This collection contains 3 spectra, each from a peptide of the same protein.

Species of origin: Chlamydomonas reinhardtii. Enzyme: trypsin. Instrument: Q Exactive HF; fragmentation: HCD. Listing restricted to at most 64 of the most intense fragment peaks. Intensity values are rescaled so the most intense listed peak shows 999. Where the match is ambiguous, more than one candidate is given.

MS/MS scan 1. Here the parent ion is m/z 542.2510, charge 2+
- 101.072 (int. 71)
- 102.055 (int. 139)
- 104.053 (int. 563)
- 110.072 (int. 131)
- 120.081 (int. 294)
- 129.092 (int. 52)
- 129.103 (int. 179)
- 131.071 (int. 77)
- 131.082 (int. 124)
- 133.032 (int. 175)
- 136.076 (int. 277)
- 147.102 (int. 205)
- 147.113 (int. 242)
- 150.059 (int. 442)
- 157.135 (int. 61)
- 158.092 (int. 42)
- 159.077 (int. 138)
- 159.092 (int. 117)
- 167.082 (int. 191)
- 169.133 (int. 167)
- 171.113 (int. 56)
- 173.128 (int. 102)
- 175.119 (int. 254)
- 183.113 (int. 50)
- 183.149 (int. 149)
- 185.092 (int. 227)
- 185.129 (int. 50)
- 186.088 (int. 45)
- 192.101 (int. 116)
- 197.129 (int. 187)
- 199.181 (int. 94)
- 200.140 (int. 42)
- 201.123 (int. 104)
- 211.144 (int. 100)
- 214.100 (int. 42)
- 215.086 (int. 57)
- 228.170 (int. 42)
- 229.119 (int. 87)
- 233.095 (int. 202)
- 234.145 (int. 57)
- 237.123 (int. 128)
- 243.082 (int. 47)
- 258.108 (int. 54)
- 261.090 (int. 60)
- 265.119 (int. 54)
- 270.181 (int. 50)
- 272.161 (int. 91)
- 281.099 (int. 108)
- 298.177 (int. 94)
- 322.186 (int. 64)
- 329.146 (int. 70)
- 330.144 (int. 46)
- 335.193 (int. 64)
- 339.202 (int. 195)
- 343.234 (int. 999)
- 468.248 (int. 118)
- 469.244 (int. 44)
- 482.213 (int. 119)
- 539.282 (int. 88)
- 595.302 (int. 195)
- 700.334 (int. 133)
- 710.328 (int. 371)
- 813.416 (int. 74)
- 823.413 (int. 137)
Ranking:
1. EMIDLC[Carbamidomethyl]FR (confidence 99%)
Interpreted peaks: 102.06: a1+ | 104.05: M immonium | 120.08: F immonium | 158.09: y1-NH3+ | 175.12: y1+ | 233.10: a2+ | 243.08: b2-H2O+ | 261.09: b2+ | 322.19: y2+ | 482.21: y3+ | 595.30: y4+ | 710.33: y5+ | 823.41: y6+
Another precursor seems to contribute: SALISMFTSK, charge 2, m/z 542.79; its peaks: 147.11: y1+ | 159.08: b2+ | 234.15: y2+ | 272.16: b3+ | 335.19: y3+ | 700.33: y6+ | 813.42: y7+

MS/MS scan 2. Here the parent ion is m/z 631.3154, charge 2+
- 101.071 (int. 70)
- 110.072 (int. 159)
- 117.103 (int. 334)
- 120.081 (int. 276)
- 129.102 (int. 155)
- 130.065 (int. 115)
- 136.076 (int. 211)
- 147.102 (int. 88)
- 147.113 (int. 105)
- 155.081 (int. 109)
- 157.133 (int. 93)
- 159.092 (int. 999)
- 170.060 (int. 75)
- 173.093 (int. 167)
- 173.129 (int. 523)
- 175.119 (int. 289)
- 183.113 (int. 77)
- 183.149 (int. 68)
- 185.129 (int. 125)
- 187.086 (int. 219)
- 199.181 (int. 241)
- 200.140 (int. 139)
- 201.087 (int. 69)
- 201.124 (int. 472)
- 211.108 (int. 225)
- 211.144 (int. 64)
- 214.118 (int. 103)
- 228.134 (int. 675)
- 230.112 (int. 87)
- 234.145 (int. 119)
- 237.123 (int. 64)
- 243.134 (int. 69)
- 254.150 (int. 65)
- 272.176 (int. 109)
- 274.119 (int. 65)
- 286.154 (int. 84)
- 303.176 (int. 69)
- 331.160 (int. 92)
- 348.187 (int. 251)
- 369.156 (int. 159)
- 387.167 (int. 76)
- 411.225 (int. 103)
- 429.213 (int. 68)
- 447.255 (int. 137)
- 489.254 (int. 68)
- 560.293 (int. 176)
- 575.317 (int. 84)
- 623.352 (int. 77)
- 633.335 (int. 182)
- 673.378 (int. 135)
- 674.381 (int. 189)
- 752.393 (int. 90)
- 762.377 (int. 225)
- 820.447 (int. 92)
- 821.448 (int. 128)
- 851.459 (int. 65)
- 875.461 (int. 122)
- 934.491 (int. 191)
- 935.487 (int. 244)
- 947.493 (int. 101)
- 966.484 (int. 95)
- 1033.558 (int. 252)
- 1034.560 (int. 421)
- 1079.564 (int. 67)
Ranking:
1. EAWLEWVNSK (confidence 99%)
Interpreted peaks: 129.10: y1-H2O+ | 147.11: y1+ | 159.09: W immonium | 173.09: a2+ | 201.09: b2+ | 234.15: y2+ | 331.16: y3-NH3+ | 348.19: y3+ | 369.16: b3-H2O+ | 387.17: b3+ | 429.21: int WLE | 447.26: y4+ | 633.34: y5+ | 762.38: y6+ | 875.46: y7+

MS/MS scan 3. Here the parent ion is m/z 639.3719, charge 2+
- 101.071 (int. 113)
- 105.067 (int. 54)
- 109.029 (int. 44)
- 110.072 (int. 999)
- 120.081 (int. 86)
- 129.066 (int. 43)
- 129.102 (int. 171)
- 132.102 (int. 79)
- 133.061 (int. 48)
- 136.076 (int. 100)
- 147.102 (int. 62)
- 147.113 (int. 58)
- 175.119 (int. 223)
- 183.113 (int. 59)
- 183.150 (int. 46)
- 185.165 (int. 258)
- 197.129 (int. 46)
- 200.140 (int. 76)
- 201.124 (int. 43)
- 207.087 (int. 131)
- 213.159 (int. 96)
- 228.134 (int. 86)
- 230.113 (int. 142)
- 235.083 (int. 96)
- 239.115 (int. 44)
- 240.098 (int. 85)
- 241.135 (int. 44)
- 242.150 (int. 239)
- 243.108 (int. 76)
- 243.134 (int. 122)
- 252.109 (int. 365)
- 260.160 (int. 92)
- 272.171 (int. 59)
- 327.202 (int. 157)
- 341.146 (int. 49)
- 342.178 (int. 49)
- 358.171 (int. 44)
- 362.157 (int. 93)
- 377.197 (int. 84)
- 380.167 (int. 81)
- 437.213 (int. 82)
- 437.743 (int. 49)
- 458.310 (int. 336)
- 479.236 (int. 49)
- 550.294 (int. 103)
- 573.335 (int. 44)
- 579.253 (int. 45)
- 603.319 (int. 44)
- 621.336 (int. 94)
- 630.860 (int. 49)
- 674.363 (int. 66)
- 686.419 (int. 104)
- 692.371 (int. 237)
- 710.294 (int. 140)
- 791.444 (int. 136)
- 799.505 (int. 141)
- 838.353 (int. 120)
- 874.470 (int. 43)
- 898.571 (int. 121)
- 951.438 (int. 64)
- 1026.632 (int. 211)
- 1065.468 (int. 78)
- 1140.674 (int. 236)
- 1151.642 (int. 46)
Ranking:
1. HNQVLLDGIIR (confidence 99%)
Interpreted peaks: 101.07: Q immonium | 110.07: H immonium | 175.12: y1+ | 200.14: int QV-CO | 228.13: int QV | 235.08: b2-NH3+ | 243.11: int NQ | 252.11: b2+ | 342.18: int NQV | 362.16: b3-H2O+ | 380.17: b3+ | 458.31: y4+ | 479.24: b4+ | 573.34: y5+ | 630.86: parent-NH3++ | 686.42: y6+ | 799.51: y7+ | 898.57: y8+ | 1026.63: y9+ | 1140.67: y10+
Another precursor seems to contribute: VLNLQMSDMAR, charge 2, m/z 639.32; its peaks: 213.16: b2+ | 327.20: b3+ | 377.20: y3+ | 579.25: y5+ | 710.29: y6+ | 838.35: y7+ | 951.44: y8+

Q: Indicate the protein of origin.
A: Uncharacterized protein (CHLRE_10g430700v5, A0A2K3D9U8).